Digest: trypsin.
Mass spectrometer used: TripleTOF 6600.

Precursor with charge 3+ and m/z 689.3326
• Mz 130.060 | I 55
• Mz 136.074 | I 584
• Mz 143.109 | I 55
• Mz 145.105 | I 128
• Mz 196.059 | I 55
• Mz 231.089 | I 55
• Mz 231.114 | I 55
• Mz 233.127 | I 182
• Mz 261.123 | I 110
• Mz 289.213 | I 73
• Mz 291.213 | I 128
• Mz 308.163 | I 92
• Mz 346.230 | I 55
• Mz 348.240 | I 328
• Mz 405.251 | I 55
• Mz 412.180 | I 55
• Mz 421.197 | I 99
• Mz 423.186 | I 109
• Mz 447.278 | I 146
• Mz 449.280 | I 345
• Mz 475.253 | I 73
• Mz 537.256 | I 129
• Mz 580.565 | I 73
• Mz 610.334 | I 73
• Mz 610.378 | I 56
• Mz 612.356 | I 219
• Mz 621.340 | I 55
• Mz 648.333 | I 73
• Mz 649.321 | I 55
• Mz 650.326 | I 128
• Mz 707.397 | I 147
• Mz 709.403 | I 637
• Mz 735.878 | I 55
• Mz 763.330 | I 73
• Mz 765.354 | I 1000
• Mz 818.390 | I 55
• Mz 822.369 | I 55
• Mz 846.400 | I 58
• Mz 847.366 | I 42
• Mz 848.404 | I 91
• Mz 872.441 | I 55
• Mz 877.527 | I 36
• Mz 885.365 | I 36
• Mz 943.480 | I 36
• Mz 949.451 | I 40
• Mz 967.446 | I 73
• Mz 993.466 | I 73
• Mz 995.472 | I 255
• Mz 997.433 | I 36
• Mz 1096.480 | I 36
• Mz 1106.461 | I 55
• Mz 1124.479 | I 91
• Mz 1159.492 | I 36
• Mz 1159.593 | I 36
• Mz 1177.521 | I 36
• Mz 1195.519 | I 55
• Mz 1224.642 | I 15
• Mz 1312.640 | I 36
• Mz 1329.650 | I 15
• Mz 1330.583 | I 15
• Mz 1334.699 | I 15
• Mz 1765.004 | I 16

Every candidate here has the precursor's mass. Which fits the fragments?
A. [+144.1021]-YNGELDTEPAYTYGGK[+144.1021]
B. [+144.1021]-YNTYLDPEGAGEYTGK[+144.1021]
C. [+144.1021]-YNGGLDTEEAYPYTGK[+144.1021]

It is C, [+144.1021]-YNGGLDTEEAYPYTGK[+144.1021].

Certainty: very high
Ion assignments:
291.213,y1
348.240,y2
449.280,y3
612.356,y4
709.403,y5
872.441,y6
943.480,y7
308.163,b1
649.321,b5
847.366,b7-H2O
848.404,b7-NH3
1106.461,b9-NH3
1177.521,b10-NH3
621.340,a5
136.074,Imm-Y
145.105,intact tag